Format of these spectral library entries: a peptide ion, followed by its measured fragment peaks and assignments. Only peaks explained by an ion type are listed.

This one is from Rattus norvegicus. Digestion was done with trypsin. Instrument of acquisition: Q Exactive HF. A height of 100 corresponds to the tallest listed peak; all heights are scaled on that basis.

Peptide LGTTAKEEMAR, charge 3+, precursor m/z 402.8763
84.045 / 3 <imm(E-H2O)>
84.081 / 11 <imm(K-NH3)>
86.097 / 100 <imm(L/I)>
112.087 / 2 <imm(R-NH3)>
131.081 / 3 <internal-GT-CO>
143.117 / 6 <a2>
145.097 / 4 <internal-TA-CO>
158.092 / 3 <y1-NH3>
159.076 / 4 <internal-GT>
171.112 / 9 <b2>
173.091 / 2 <internal-TA>
175.120 / 16 <y1>
200.139 / 8 <internal-AK>
246.155 / 4 <y2>
373.678 / 2 <y6-NH3++>
377.198 / 7 <y3>
382.191 / 11 <y6++>
417.709 / 6 <y7++>
459.227 / 4 <y8-H2O++>
468.233 / 7 <y8++>
506.238 / 14 <y4>
508.237 / 3 <b10-NH3++>
518.757 / 6 <y9++>
538.263 / 16 <y10-H2O++>
547.268 / 13 <y10++>
617.264 / 3 <y5-H2O>
635.280 / 30 <y5>
763.375 / 21 <y6>
834.413 / 17 <y7>
935.454 / 4 <y8>
Confidence: 99%

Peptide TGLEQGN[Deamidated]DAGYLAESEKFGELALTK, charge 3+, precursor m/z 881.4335
248.160 / 46 <y2>
254.149 / 36 <b3-H2O>
272.162 / 48 <b3>
361.244 / 24 <y3>
401.206 / 38 <b4>
711.878 / 28 <y13++>
731.425 / 27 <y7>
768.409 / 24 <y14++>
913.975 / 23 <y17++>
914.474 / 29 <y17++ M+1>
971.489 / 22 <y18++>
1006.578 / 23 <y9>
1048.514 / 22 <y20-H2O++>
1057.521 / 66 <y20++>
1058.017 / 100 <y20++ M+1>
1113.034 / 58 <y21-NH3++>
1121.548 / 25 <y21++>
1222.649 / 29 <y11>
1351.684 / 25 <y12>
1352.689 / 27 <y12 M+1>
1422.741 / 66 <y13>
1535.835 / 33 <y14>
Confidence: 95%